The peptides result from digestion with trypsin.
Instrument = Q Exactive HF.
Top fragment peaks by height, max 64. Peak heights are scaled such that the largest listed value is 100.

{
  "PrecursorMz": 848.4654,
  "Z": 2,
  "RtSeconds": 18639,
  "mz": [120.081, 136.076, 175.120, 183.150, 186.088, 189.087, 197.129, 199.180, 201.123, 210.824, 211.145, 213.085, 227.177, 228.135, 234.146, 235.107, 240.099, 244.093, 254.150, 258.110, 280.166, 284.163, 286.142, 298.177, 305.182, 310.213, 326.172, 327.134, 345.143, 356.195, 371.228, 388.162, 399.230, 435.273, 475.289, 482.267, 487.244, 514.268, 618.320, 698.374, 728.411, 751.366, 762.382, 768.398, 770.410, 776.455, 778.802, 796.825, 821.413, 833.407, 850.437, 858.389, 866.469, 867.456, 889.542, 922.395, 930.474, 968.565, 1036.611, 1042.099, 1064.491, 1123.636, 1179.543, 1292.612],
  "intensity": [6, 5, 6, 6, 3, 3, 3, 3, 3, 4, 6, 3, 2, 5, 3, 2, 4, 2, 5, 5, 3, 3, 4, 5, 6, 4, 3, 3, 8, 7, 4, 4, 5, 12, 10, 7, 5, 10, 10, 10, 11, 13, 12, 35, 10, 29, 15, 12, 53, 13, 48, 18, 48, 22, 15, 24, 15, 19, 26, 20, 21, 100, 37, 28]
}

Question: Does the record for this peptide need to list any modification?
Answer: Modifications to report: none.

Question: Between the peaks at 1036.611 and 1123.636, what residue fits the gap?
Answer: Difference 87.025, in line with serine (S) (residue mass 87.032).

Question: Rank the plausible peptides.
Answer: TSSSPLSFLTSLAVASK (almost certain, 99%)

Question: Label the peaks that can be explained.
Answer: 234.146 y2, 305.182 y3, 475.289 y5, 776.455 y8, 889.542 y9, 1036.611 y10, 1123.636 y11, 189.087 b2, 258.110 b3-H2O, 345.143 b4-H2O, 280.166 internal-SPL-H2O, 298.177 internal-SPL, 371.228 internal-SLAV, 120.081 immonium F